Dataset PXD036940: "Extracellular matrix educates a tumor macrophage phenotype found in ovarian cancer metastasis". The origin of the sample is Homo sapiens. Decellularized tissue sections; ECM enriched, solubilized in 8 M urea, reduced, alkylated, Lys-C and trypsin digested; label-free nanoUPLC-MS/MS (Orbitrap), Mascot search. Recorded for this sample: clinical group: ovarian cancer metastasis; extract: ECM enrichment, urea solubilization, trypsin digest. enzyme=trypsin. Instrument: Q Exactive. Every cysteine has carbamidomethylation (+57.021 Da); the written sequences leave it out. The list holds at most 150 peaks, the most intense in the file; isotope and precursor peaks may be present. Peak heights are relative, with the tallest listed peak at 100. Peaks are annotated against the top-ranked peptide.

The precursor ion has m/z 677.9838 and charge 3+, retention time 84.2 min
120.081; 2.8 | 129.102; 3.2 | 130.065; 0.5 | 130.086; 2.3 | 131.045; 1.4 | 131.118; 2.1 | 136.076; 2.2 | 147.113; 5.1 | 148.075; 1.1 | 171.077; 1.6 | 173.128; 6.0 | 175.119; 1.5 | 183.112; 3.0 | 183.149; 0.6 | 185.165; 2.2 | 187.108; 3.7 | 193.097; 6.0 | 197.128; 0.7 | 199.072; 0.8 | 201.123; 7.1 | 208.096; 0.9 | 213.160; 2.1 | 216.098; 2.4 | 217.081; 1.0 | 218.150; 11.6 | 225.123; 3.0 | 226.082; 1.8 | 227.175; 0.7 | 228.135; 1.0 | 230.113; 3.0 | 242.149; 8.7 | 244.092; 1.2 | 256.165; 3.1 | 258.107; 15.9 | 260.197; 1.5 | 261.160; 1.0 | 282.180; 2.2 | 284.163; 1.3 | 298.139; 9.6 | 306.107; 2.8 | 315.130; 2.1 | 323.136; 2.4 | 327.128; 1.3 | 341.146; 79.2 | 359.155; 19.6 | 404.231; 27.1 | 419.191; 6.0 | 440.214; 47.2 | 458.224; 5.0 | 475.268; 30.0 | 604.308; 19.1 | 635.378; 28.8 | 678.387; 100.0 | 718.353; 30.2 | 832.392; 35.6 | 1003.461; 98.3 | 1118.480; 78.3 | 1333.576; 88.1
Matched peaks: 147.113 y1, 218.150 y2, 404.231 y3, 475.268 y4, 604.308 y5, 718.353 y6, 832.392 y7, 1003.461 y9, 1118.480 y10, 1333.576 y12, 258.107 b2, 359.155 b3, 458.224 b4, 129.102 y1-H2O, 130.086 y1-NH3, 201.123 y2-NH3, 341.146 b3-H2O, 440.214 b4-H2O, 131.045 a1, 230.113 a2, 185.165 internal-VL-CO, 199.072 internal-TD-H2O, 213.160 internal-VL, 216.098 internal-NT, 217.081 internal-TD, 226.082 internal-NE-H2O, 242.149 internal-LQ, 244.092 internal-NE, 315.130 internal-NEA
Rank 1: (carb)-DVTVLQNTDGNNNEAWAK (favoured, 75%)